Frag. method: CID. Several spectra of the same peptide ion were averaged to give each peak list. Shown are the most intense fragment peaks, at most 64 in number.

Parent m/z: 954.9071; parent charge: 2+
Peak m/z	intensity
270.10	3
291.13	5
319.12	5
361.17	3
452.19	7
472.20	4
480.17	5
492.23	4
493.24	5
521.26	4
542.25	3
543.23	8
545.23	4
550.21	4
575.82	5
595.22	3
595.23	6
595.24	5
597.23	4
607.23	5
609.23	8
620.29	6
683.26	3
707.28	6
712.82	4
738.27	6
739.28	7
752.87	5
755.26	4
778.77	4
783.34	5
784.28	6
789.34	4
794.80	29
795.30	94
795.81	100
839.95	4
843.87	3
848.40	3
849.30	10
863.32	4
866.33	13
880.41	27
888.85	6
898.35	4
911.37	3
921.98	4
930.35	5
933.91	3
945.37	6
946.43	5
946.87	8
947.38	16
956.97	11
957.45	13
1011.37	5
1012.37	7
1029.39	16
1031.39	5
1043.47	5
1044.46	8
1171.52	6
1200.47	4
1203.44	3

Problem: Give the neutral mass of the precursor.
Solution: With 1.00728 as the proton mass, (m/z − 1.00728) × 2 = 1907.800 Da.

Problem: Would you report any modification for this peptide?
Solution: None to report.

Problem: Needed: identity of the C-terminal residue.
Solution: R, that is, arginine.

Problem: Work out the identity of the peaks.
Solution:
492.23  y(4)
620.29  y(5)
783.34  y(6)
880.41  y(7)
1043.47  y(8)
1171.52  y(9)
480.17  b(4)
609.23  b(5)
738.27  b(6)
866.33  b(7)
1029.39  b(8)
849.30  b(7)-NH3
1011.37  b(8)-H2O
1012.37  b(8)-NH3
452.19  a(4)
550.21  internal EEQY

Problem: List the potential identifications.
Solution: MSNFEEQYPYQSTER [confident, 99%]

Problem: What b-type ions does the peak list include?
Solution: b4, b5, b6, b7 and b8.

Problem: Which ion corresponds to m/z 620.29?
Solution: The ion y(5) gives the peak at m/z 620.29; it corresponds to the last 5 residues (QSTER), charge 1+.

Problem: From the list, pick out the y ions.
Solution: y4, y5, y6, y7, y8 and y9.